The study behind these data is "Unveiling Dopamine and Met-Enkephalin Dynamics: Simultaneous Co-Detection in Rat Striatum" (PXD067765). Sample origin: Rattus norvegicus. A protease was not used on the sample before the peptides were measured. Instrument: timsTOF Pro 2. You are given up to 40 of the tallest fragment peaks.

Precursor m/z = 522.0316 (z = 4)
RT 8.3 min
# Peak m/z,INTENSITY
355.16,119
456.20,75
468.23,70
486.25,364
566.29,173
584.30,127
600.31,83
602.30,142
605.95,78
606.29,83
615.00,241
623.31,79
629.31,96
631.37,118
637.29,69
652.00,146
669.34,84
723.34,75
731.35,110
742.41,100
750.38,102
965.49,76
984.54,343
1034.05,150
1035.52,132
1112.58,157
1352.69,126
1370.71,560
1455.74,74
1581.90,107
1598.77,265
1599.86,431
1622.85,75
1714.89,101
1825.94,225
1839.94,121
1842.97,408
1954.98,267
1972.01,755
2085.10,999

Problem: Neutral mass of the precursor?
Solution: It comes to 2084.097 Da, via (m/z − 1.00728) × 4.

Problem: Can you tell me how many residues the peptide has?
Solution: Peptide length = 17 residues.

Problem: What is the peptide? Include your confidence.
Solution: LEKDTKEEKPQQQEKVK (0.99)

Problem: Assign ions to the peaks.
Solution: {"y5": 631.37, "y8": 984.54, "y11": 1370.71, "y13": 1599.86, "y14": 1714.89, "y15": 1842.97, "y15³⁺": 615.00, "y16": 1972.01, "b4": 486.25, "b15": 1839.94, "y6-NH3": 742.41, "y11-H2O": 1352.69, "y15-NH3": 1825.94, "y16-NH3": 1954.98, "prec": 2085.10}